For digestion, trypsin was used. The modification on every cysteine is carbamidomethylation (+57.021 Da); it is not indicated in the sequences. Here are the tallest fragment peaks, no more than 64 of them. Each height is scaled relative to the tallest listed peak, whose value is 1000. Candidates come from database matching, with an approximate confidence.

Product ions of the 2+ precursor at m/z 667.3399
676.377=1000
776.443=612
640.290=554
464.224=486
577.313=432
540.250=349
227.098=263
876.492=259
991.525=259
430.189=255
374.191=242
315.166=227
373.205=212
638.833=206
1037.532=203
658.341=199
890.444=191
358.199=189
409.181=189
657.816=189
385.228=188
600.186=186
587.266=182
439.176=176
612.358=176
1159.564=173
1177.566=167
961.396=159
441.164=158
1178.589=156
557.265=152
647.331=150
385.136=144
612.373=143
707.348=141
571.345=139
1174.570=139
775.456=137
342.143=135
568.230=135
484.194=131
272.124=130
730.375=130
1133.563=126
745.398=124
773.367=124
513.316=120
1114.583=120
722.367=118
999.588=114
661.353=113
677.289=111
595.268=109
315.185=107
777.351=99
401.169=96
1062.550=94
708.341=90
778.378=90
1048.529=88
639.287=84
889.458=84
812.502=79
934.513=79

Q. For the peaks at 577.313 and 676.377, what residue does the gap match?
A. With a residue mass of 99.068, valine (V) matches the gap of 99.064.

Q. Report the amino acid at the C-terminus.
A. Arginine (R)

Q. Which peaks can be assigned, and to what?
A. {"y_4": 464.224, "y_5 +L": 577.313, "y_6 +V": 676.377, "y_7 +V": 775.456, "y_8 +T": 876.492, "y_9 +D": 991.525, "y_10 +A": 1062.550, "y_11 +D": 1177.566, "y_12 2+ +V": 638.833, "b_3 +GVD": 272.124, "b_12": 1159.564, "y_5-CH4SO": 513.316, "y_8-CH4SO": 812.502, "b_7-H2O": 640.290, "parent-H2O 2+": 658.341, "internal-VDAD": 401.169}

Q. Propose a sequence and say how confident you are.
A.
1. GVDADTVVLM[Oxidation]AAR [99%]

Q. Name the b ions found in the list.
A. b3 and b12.

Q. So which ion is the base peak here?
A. The ion observed at m/z 676.377 is y_6. It represents the last 6 residues (VLMAAR), charge 1+.

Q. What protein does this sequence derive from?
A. Plasma membrane ATPase (LOC104245321, A0A1U7YK63, Nicotiana sylvestris), residues 356 to 368; the same sequence is also encoded elsewhere (other genes: 2).